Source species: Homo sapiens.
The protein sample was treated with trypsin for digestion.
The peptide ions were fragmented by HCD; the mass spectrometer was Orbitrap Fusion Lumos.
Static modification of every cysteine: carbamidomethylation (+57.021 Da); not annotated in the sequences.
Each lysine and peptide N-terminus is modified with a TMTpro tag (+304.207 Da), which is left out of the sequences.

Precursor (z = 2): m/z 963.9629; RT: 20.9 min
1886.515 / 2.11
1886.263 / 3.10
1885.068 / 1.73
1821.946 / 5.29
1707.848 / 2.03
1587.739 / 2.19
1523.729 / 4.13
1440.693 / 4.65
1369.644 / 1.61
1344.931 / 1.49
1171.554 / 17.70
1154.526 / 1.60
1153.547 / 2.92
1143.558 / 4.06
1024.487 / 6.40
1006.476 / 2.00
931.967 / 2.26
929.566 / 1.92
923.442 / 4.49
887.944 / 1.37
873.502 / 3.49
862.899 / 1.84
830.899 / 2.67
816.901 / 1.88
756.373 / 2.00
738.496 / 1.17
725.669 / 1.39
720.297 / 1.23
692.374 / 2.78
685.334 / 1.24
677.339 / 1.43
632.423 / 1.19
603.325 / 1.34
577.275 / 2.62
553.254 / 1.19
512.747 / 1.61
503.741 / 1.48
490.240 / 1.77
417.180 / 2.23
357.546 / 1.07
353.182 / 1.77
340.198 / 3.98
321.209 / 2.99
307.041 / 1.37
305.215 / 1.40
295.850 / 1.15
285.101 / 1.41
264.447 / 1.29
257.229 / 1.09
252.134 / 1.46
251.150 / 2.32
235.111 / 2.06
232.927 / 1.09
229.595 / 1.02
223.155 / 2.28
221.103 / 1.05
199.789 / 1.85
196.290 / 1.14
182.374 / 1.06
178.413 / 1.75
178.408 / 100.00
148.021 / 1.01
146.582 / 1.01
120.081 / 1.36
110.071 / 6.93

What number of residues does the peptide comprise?
Its length is 15 residues.

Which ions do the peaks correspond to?
110.071 = imm H, 120.081 = imm F, 305.215 = tag ion, 340.198 = y3, 417.180 = int(PTAM(+15.99)), 677.339 = b4-NH3, 692.374 = y7-CH4SO, 756.373 = y7, 862.899 = b13++, 923.442 = b6, 931.967 = prec-CH4SO++, 1006.476 = b7-H2O, 1024.487 = b7, 1143.558 = a8, 1153.547 = b8-H2O, 1154.526 = b8-NH3, 1171.554 = b8, 1369.644 = b10, 1440.693 = b11, 1523.729 = b12-CH4SO, 1587.739 = b12

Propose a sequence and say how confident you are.
SQSSNDTFPTAM(+15.99)HIA (secure)

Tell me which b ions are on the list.
b6, b7, b8, b10, b11, b12 and b13.